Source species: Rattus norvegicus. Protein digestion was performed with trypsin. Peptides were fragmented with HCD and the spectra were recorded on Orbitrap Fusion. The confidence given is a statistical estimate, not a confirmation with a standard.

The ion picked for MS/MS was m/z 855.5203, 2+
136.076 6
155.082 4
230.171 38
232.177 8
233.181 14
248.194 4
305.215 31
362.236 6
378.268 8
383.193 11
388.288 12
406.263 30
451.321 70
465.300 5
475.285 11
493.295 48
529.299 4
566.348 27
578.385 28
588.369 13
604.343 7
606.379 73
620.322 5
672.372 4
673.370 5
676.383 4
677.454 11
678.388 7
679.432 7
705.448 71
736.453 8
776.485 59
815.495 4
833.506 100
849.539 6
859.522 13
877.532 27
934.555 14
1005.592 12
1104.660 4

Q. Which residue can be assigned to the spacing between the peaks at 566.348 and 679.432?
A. With a residue mass of 113.084, leucine or isoleucine (L/I) matches the gap of 113.084.

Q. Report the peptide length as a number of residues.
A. Peptide length = 11 residues.

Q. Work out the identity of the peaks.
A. 451.321 [y1], 566.348 [y2], 679.432 [y3], 736.453 [y4], 833.506 [y5], 934.555 [y6], 1005.592 [y7], 1104.660 [y8], 406.263 [b1], 493.295 [b2], 606.379 [b3], 705.448 [b4], 776.485 [b5], 877.532 [b6], 815.495 [y5-H2O], 475.285 [b2-H2O], 588.369 [b3-H2O], 859.522 [b6-H2O], 378.268 [a1], 465.300 [a2], 578.385 [a3], 677.454 [a4], 849.539 [a6], 155.082 [internal PG], 383.193 [internal PGID], 305.215 [tag ion]

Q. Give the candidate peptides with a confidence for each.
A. [TMTpro]-TSLVATPGIDK[TMTpro]
Confidence: very high

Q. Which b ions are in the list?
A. b1, b2, b3, b4, b5 and b6.